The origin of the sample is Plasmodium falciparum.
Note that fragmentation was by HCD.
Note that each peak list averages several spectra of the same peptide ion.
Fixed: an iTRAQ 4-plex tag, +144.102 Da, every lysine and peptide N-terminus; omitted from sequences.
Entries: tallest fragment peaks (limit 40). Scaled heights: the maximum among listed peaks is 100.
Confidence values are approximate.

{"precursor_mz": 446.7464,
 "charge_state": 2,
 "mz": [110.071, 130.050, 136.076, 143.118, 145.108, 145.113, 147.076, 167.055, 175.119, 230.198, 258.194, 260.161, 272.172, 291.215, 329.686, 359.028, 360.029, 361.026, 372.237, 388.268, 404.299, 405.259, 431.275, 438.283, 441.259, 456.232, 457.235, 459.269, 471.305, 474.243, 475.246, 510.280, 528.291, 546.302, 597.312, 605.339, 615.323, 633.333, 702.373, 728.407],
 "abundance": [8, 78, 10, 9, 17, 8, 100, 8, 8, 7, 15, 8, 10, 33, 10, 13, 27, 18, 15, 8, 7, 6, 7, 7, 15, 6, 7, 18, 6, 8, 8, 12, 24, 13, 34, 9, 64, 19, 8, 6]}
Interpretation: LNSSSLQ [very high]
Modifications: only the fixed ones
Cleavages seen: 6 of 6
Residues the ladder does not order: none
Fragment ions: 130.050 [y1-NH3] | 145.108 [intact tag] | 147.076 [y1] | 230.198 [a1] | 258.194 [b1] | 260.161 [y2] | 372.237 [b2] | 431.275 [a3] | 441.259 [b3-H2O] | 459.269 [b3] | 528.291 [b4-H2O] | 546.302 [b4] | 605.339 [a5] | 615.323 [b5-H2O] | 633.333 [b5] | 728.407 [b6-H2O]